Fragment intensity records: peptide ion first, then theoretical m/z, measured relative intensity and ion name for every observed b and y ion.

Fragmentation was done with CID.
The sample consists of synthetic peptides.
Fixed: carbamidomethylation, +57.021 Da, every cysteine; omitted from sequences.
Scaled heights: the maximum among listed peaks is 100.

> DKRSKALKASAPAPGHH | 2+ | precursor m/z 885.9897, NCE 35
447.210 [21] y4
499.809 [1] b9^2+
615.300 [20] y6
642.862 [3] y13^2+
686.337 [3] y7
711.415 [3] b14^2+
739.926 [4] b15^2+
764.429 [2] y15^2+
773.369 [9] y8
799.478 [27] b7
808.455 [64] b16^2+
828.476 [100] y16^2+
844.406 [23] y9
927.573 [13] b8
972.501 [3] y10
998.611 [7] b9
1085.585 [5] y11
1156.622 [23] y12
1324.770 [37] b13
1371.749 [4] y14
1478.844 [5] b15

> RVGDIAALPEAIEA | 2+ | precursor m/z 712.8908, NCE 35
403.219 [1] y4
428.225 [2] b4
511.785 [8] b10^2+
541.309 [5] b5
603.846 [1] b12^2+
612.346 [17] b6
668.367 [100] b13^2+
813.435 [5] y8
884.472 [2] y9
1022.563 [9] b10

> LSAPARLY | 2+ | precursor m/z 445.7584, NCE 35
182.081 [11] y1
201.123 [21] b2
272.160 [8] b3
295.165 [3] y2
298.679 [2] b6^2+
310.182 [23] y5^2+
345.700 [70] y6^2+
355.221 [6] b7^2+
369.213 [2] b4
389.216 [2] y7^2+
451.266 [3] y3
522.303 [3] y4
596.352 [4] b6
619.356 [100] y5
690.393 [50] y6
709.436 [12] b7
777.425 [10] y7